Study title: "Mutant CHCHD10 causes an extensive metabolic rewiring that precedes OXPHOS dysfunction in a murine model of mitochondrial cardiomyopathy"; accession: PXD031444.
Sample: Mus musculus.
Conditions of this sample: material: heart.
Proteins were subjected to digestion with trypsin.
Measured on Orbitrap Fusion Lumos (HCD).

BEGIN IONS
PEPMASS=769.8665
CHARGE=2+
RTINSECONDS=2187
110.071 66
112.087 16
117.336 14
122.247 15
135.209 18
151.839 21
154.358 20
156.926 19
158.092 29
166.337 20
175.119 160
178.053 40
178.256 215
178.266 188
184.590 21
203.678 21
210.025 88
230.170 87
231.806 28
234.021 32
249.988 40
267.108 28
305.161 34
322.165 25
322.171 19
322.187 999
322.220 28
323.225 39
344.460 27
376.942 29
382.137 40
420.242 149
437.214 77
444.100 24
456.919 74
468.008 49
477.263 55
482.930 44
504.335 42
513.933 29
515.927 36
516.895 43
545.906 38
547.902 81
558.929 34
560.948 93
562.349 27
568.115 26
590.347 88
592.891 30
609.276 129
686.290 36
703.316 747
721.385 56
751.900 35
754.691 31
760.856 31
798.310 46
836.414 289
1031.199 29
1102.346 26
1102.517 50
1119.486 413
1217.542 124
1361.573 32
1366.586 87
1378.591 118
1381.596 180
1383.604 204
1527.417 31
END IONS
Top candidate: (+304.21)-N(+0.98)GLMDHEDFR 99%
Modified residues: a TMTpro tag on the N-terminus and deamidation on N1; Elemental formula: C59[13C]7H100N16[15N]2O22S; Mass error: +1.9 ppm; Explained intensity: 59%; Bonds covered: 8 of 9; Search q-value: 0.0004; Protein match: Alpha-actinin-2 (Actn2, Q9JI91); Stretches of unproven order: H6-E7
What each peak is:
ion	m/z
y1	175.119
y2	322.187
y3	437.214
y5	703.316
y9	1119.486
b1	420.242
b2	477.263
b3	590.347
b4	721.385
b5	836.414
b7	1102.517
b8	1217.542
b8(2+)	609.276
y1-17	158.092
y2-17	305.161
y5-17	686.290
a3	562.349
prec-18(2+)	760.856
internal-HE	267.108
internal-DHE	382.137
imm H	110.071
imm R-17	112.087